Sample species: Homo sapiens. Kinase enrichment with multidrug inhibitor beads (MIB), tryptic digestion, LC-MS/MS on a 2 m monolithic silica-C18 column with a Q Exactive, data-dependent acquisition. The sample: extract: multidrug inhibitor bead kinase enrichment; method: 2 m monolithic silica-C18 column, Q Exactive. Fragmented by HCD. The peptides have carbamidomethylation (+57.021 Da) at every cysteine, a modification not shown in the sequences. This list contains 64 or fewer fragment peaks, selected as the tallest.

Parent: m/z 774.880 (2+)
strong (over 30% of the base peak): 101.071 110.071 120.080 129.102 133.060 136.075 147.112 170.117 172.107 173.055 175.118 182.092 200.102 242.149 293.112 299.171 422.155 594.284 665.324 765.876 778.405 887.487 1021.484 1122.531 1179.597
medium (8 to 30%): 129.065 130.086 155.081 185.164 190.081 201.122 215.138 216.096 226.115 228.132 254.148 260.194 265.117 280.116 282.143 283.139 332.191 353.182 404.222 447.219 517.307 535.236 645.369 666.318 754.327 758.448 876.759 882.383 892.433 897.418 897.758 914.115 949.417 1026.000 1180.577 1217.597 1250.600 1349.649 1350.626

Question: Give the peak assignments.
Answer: y1 +K 147.112, y3 +NA 332.191, y4 +D 447.219, y5 +F 594.284, y6 +A 665.324, y7 +L 778.405, y9 +NE 1021.484, y10 +T 1122.531, y11 +Q 1250.600, y12 +V 1349.649, b2 +QA 200.102, b3 +V 299.171, b11 1217.597, y1-H2O 129.102, y1-NH3 130.086, y2-NH3 201.122, y12-H2O++ 666.318, b2-H2O 182.092, b3-NH3 282.143, b7-NH3 754.327, a1 101.071, a2 172.107, prec-H2O++ 765.876, int TN 216.096, int VQ 228.132, F immonium 120.080

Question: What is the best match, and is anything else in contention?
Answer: QAVQTNELAFDNAK
Posterior probability: 0.90

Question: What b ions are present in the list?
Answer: b2, b3 and b11.

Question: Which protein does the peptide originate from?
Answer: Serine/threonine-protein kinase N2 (PKN2, Q16513), residues 196 to 209.

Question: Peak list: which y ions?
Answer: y1, y3, y4, y5, y6, y7, y9, y10, y11 and y12.